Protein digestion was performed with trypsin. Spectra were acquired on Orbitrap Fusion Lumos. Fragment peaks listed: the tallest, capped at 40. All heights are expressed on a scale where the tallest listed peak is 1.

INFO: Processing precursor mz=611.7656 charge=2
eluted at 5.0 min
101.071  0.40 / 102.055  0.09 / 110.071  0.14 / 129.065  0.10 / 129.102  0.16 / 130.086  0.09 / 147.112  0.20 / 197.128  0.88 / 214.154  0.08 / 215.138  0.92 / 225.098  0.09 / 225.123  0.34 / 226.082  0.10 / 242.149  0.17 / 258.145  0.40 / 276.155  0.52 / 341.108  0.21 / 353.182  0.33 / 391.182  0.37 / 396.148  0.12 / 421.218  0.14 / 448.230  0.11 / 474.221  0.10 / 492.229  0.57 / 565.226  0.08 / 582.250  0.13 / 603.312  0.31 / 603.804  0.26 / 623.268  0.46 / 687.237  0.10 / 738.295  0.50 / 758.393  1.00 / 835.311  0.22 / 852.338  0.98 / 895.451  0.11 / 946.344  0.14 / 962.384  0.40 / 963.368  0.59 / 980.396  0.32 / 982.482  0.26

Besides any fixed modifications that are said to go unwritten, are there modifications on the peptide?
No modifications to list.

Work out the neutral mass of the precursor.
Mass (neutral) 1221.517 Da, computed as (m/z − 1.00728) × 2.

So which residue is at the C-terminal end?
K, that is, lysine.

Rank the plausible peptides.
ELQNDMTDEK - 0.99

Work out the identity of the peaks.
imm(Q) 101.071
a1 102.055
y1-H2O 129.102
y1-NH3 130.086
y1 147.112
internal LQ-CO 214.154
a2 215.138
b2-H2O 225.123
internal LQ 242.149
y2-H2O 258.145
y2 276.155
b3-H2O 353.182
y3 391.182
y4-H2O 474.221
y4 492.229
b5-H2O 582.250
y5 623.268
y6 738.295
y7-NH3 835.311
y7 852.338
y8-H2O 962.384
y8-NH3 963.368
y8 980.396